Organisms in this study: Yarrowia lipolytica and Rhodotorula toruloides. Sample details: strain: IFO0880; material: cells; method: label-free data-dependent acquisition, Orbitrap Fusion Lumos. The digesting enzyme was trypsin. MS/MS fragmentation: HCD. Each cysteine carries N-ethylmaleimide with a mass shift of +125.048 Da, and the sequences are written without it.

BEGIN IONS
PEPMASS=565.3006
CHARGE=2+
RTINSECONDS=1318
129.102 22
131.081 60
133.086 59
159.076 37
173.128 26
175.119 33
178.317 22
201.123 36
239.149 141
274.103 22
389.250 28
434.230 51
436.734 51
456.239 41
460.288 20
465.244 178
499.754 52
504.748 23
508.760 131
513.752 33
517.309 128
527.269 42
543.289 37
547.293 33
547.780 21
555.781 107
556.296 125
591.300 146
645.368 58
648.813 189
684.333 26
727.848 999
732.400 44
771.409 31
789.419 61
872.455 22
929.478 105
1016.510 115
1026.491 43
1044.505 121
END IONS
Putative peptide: LSGT[-18.0106]GSQGATIR
Reliability: 90%
Mods: dehydration on T4 | Formula: C46H80N16O17 | Mass error: -1.8 ppm | Matched intensity: 36% | Bonds covered: 10 of 11 | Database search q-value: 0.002 | Measured neutral mass: 1128.587 Da | Residues the ladder does not order: T10-I11
Identified fragments:
465.244	y(10)++
508.760	y(11)++
517.309	y(5)
556.296	prec-H2O++
1016.510	y(11)
929.478	y(10)
789.419	y(8)
645.368	y(6)
499.754	y(11)-H2O++
436.734	y(9)++
732.400	y(7)
456.239	y(10)-H2O++
201.123	b(2)
175.119	y(1)
771.409	y(8)-H2O
389.250	y(3)
173.128	a(2)
872.455	y(9)
460.288	y(4)